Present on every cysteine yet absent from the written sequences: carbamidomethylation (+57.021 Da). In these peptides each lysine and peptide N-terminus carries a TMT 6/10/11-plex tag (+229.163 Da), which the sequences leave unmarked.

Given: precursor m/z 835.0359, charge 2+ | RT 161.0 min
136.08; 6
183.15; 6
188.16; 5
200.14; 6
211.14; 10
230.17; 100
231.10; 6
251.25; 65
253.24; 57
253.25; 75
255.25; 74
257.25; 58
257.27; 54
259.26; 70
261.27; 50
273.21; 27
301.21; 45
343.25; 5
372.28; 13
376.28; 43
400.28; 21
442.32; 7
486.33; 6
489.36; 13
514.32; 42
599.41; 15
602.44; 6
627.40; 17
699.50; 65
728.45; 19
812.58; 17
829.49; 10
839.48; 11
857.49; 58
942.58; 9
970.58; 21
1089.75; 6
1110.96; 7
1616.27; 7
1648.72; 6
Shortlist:
* AVNLTELPLLK 99%
Mods: only the fixed ones
Elemental formula: C72[13C]8H139N15[15N]2O20
Precursor mass error: -1.1 ppm
Cleavages seen: 10 of 10
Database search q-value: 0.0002
Measured neutral mass: 1668.057 Da
Peaks accounted for:
376.28  y1+
489.36  y2+
602.44  y3+
699.50  y4+
812.58  y5+
301.21  b1+
400.28  b2+
514.32  b3+
627.40  b4+
728.45  b5+
857.49  b6+
970.58  b7+
839.48  b6-H2O+
273.21  a1+
372.28  a2+
486.33  a3+
599.41  a4+
829.49  a6+
942.58  a7+
230.17  tag ion

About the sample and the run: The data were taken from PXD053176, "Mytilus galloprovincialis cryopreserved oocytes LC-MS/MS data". The sample analysed here came from Mytilus galloprovincialis. Conditions of this sample: material: oocytes; multiplexed conditions: seawater control, DMSO 1.5 M, ethylene glycol 1.5 M, each cryoprotectant with flash freezing or monitored slow freezing; fraction: 7. Protease: trypsin. The instrument was LTQ Orbitrap Elite.